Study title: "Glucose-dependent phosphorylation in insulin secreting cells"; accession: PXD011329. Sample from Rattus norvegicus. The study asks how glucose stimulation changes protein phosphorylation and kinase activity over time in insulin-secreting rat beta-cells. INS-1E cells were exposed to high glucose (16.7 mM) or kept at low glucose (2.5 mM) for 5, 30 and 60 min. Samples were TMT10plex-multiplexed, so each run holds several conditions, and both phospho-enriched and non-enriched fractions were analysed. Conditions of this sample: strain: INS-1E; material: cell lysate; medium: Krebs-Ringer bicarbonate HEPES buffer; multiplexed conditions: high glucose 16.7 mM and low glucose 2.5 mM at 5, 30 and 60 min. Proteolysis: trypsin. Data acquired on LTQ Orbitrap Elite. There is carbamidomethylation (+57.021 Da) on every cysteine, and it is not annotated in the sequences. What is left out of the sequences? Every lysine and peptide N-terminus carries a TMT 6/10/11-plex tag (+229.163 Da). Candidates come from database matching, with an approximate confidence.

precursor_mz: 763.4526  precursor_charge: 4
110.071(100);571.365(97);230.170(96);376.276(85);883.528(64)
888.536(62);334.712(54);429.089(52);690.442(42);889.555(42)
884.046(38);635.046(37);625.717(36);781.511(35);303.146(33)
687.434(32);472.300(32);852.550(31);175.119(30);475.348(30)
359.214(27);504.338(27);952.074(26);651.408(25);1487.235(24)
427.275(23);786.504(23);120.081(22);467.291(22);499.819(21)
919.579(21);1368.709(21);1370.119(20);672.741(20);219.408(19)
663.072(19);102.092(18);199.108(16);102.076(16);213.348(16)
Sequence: ELVPIAAQLDKEHLFPTSQVK
Match confidence: very strong
Mods: only the fixed ones | Molecular formula: C132[13C]12H235N30[15N]3O38 | Theoretical neutral mass: 3049.7784 Da | Error: +0.9 ppm | Share of listed intensity explained: 57% | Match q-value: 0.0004 | Source protein: Short-chain specific acyl-CoA dehydrogenase, mitochondrial (Acads, P15651) | Location: 52-72 | Organism: Rattus norvegicus | Neutral mass: 3049.781 Da | Order taken from the database: P4-I5, A7-E12, P16-T17, S18-Q19
Interpreted peaks: 110.071 is Imm-H, 571.365 is b3, 230.170 is intact tag, 376.276 is y1, 883.528 is b12(2+), 888.536 is y6, 690.442 is y4, 635.046 is b13(3+), 781.511 is b5, 472.300 is b2, 852.550 is b6, 475.348 is y2, 359.214 is b1, 952.074 is b13(2+), 120.081 is Imm-F, 672.741 is b14(3+), 199.108 is internal-PT